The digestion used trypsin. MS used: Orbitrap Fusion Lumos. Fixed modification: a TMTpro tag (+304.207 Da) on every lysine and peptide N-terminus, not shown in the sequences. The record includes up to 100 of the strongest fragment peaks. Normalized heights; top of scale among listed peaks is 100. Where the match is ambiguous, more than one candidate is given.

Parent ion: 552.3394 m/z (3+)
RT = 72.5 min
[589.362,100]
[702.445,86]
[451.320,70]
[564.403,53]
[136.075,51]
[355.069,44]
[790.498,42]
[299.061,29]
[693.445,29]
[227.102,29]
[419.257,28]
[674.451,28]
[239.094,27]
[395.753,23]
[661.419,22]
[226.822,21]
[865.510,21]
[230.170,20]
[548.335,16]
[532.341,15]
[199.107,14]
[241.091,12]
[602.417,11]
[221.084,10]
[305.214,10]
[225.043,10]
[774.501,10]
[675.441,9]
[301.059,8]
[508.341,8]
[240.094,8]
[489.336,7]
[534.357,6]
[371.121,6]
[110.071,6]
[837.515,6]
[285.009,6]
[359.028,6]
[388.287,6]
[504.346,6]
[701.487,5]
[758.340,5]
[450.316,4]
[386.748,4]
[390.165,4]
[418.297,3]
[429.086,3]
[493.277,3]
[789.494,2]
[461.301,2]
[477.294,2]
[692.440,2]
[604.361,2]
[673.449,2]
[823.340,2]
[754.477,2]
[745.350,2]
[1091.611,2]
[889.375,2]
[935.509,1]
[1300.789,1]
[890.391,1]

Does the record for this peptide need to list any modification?
No, none.

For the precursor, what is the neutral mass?
M = (m/z − 1.00728) × 3 = 1653.996 Da.

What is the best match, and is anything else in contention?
{"NIGIYPEIK": "99%"}

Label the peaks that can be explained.
y1+ 451.320
y2+ 564.403
y3+ 693.445
y4+ 790.498
y4++ 395.753
b1+ 419.257
b2+ 532.341
b3+ 589.362
b4+ 702.445
b5+ 865.510
b7+ 1091.611
y3-H2O+ 675.441
y4-H2O++ 386.748
a2+ 504.346
a4+ 674.451
a5+ 837.515
int. PE-CO 199.107
int. PE 227.102
int. YPE 390.165
Y immonium 136.075
whole tag 305.214

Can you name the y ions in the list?
y1, y2, y3 and y4.

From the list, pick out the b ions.
b1, b2, b3, b4, b5 and b7.

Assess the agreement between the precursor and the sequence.
The theoretical value, m/z 552.3390, yields a relative error of +0.8 ppm.

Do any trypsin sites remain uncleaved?
Missed sites: 0.